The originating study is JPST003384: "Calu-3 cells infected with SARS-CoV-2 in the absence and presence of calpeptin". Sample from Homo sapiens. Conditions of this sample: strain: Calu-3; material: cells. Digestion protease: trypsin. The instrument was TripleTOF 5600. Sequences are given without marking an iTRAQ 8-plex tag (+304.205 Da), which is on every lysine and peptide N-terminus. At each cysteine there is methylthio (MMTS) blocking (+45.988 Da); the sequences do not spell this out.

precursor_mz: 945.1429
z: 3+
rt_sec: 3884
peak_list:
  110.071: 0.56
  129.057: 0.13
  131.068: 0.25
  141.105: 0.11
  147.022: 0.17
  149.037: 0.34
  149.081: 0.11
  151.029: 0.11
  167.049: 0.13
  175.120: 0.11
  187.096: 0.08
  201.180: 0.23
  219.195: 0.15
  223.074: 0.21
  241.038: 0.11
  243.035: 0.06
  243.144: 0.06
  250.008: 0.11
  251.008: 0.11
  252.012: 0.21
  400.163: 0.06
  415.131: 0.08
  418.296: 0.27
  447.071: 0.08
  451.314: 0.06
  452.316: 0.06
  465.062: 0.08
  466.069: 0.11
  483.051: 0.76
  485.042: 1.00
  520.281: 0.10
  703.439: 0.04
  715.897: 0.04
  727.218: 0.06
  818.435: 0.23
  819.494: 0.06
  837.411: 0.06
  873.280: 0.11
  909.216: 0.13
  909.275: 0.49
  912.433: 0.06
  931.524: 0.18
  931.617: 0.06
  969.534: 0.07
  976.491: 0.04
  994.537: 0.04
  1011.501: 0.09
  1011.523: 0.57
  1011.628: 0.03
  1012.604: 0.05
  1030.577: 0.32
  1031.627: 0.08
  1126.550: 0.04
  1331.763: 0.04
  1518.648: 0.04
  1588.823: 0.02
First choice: LGIDDLVHFDFMDPPAPETLMR
Posterior probability: 90%
Elemental formula: C121[13C]7H197N30[15N]O37S2
Theoretical neutral mass: 2832.4133 Da
Precursor mass error: -2.3 ppm
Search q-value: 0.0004
Protein: ATP-dependent RNA helicase DHX15 (DHX15, O43143)
Fragment ions:
1011.523: y9
110.071: immonium H
418.296: b1
818.435: b5
931.524: b6
175.120: y1
520.281: y4
400.163: internal HFD
1012.604: b7-H2O
703.439: b4
1126.550: y10